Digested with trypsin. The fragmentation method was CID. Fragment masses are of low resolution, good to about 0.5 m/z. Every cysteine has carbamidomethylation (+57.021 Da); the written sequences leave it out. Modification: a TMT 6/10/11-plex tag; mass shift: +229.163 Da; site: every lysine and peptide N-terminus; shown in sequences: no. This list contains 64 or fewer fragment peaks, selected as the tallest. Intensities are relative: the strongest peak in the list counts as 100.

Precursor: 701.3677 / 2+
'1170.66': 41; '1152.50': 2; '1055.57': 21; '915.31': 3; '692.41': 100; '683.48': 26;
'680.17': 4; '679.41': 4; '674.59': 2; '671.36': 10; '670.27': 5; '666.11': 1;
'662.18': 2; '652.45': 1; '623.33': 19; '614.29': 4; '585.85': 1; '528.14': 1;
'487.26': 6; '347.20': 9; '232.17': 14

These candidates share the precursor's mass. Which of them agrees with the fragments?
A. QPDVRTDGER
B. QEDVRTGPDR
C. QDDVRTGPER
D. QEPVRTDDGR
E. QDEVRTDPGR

The answer is D.

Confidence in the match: very strong
Ions assigned:
* 232.17 = y(2)
* 347.20 = y(3)
* 915.31 = y(8)
* 487.26 = b(2)
* 683.48 = b(4)
* 1055.57 = b(7)
* 1170.66 = b(8)
* 614.29 = b(9)++
* 692.41 = prec-H2O++